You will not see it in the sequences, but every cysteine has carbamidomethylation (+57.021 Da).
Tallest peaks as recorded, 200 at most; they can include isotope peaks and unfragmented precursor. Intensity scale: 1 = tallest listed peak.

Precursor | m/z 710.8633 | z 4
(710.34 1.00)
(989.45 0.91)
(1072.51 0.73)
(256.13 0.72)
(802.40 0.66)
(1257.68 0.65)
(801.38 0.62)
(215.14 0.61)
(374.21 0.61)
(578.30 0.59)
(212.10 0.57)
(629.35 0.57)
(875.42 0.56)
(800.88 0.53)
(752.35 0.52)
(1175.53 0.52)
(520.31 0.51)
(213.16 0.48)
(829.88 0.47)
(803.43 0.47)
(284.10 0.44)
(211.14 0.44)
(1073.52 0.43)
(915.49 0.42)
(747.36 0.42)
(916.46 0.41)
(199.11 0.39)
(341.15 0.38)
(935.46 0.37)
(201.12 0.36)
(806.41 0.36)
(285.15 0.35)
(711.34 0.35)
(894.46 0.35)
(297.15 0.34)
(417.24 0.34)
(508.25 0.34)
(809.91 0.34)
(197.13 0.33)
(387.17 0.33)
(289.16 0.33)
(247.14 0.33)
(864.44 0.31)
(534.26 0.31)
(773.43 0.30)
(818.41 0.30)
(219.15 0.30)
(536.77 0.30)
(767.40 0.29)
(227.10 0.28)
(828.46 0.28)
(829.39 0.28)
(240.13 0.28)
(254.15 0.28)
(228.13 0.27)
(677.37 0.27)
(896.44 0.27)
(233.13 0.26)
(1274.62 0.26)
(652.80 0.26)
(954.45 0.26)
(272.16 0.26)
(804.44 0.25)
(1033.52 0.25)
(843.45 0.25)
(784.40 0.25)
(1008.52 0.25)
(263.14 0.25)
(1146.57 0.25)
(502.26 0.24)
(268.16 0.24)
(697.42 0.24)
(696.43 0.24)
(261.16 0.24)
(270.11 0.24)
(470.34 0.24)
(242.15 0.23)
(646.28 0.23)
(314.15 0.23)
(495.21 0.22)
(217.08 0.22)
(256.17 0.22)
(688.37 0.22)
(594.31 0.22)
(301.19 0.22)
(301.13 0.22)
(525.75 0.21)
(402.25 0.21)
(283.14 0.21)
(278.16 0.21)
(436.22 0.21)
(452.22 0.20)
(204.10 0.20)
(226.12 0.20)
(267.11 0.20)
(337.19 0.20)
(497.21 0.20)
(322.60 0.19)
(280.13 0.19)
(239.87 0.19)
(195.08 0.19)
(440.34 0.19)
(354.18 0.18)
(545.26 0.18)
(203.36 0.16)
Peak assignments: 578.30 [y6] | 677.37 [y7] | 806.41 [y8] | 935.46 [y9] | 1072.51 [y10] | 536.77 [y10 2+] | 652.80 [y12 2+] | 752.35 [y15 2+] | 800.88 [y16 2+] | 534.26 [y16 3+] | 829.39 [y17 2+] | 697.42 [b7] | 828.46 [b8] | 801.38 [y16 2+ M+1] | 1073.52 [y10 M+1]
Peptide call: KIAVLGDMLELGPGAATMHEEVGGFAAR (90%)
Chemical formula: C124H202N34O38S2; Calculated monoisotopic mass: 2839.4361 Da; Precursor mass error: -4.2 ppm; Explained intensity: 17%; Bond coverage: 11 of 27; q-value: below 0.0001; Protein match: UDP-N-acetylmuramoyl-tripeptide--D-alanyl-D-alanine ligase (murF, A0A0K2G873); Species: Nitrospira moscoviensis; Neutral mass: 2839.424 Da

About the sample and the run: The sample comes from Nitrospira moscoviensis. Conditions of this sample: run type: fraction series; strain: M-1; genome: NZ_CP011801.1; material: cells; medium: NOB mineral salts medium with nitrite; setting: membrane bioreactor, steady state; extract: soluble protein fraction, high pH reversed-phase fractionated; fraction: high pH fraction 6. Peptides were generated by digestion with trypsin. Note that the instrument was Q Exactive.